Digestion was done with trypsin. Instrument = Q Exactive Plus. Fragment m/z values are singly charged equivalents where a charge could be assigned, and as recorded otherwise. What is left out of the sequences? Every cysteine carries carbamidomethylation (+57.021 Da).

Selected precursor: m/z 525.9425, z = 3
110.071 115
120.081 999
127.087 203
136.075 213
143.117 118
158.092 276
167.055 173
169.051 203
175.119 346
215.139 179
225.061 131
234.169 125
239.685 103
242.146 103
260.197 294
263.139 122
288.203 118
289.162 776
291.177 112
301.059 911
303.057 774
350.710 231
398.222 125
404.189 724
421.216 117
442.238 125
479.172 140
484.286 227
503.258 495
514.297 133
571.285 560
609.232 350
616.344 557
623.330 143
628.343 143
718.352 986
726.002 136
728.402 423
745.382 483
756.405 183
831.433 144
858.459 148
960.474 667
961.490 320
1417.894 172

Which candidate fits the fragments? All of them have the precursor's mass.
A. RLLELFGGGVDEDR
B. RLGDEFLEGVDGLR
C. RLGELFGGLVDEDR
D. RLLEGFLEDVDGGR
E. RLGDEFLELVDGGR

Choice E (RLGDEFLELVDGGR). Matched b and y ion counts: 1 for A, 10 for B, 1 for C, 4 for D and 12 for E.

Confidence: very strong
Fragment annotation:
  120.081 immonium F
  127.087 b2-17(2+)
  158.092 y1-17
  175.119 y1
  289.162 y3
  404.189 y4
  421.216 y8-17(2+)
  442.238 b4
  503.258 y5
  571.285 b5
  616.344 y6
  718.352 b6
  745.382 y7
  831.433 b7
  858.459 y8
  960.474 b8